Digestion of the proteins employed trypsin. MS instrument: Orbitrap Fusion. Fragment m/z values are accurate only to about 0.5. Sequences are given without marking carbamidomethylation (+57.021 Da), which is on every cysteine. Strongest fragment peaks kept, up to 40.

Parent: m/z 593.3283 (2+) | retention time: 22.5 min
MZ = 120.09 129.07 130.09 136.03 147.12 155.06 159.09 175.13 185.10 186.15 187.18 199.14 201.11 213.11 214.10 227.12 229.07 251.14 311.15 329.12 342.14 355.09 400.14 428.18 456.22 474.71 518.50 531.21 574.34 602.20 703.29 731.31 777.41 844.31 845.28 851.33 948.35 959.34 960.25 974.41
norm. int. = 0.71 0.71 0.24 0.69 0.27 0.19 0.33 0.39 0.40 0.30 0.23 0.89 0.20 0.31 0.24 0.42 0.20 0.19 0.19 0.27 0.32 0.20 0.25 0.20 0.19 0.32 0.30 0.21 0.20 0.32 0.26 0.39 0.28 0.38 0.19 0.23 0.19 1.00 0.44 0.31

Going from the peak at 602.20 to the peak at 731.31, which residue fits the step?
A gap of 129.11 fits glutamate (E), residue mass 129.04.

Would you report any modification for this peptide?
No, there is none to report.

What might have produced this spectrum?
- IIDLEANIER - 0.99

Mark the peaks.
175.13	y1
199.14	a2
227.12	b2
342.14	b3
400.14	y3-NH3
531.21	y4
602.20	y5
731.31	y6
844.31	y7
845.28	y7 M+1
959.34	y8
960.25	y8 M+1

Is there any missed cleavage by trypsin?
Count: 0.

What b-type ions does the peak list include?
b2 and b3.

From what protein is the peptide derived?
Toutatis, isoform E (tou, A8DYA3, Drosophila melanogaster), residues 2322 to 2331.